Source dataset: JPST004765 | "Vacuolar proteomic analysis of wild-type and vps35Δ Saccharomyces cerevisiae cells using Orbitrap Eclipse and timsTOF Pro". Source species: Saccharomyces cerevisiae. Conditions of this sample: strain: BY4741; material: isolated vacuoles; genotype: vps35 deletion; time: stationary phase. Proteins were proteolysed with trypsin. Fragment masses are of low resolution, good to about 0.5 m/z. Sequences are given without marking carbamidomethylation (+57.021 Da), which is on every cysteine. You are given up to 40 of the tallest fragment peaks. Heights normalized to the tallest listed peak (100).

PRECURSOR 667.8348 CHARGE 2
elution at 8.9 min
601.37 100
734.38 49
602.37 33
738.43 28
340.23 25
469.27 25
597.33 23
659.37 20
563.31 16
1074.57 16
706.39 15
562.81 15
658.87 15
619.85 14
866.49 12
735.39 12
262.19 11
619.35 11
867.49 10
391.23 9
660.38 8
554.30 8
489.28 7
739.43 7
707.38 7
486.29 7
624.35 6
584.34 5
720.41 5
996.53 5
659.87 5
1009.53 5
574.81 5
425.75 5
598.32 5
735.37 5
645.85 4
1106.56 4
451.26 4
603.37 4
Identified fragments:
  601.37 y5
  734.38 b6
  602.37 y5 iso1
  738.43 y6
  340.23 b3
  469.27 b4
  597.33 b5
  706.39 a6
  562.81 y9²⁺
  658.87 precursor-H2O²⁺
  866.49 y7
  262.19 y2
  619.35 y10²⁺
  391.23 y3
  489.28 y8-H2O²⁺
  739.43 y6 iso1
  486.29 y4-H2O
  584.34 y5-NH3
  720.41 y6-H2O
  598.32 b5 iso1
  735.37 b6 iso1
  1106.56 y9-H2O
  451.26 b4-H2O
Suggested sequence: PLEEQHPLESR, probability 70%; PIEEQHPLESR, probability 25%
These differ only by I and L, which have the same mass.
Observed mass: 1333.655 Da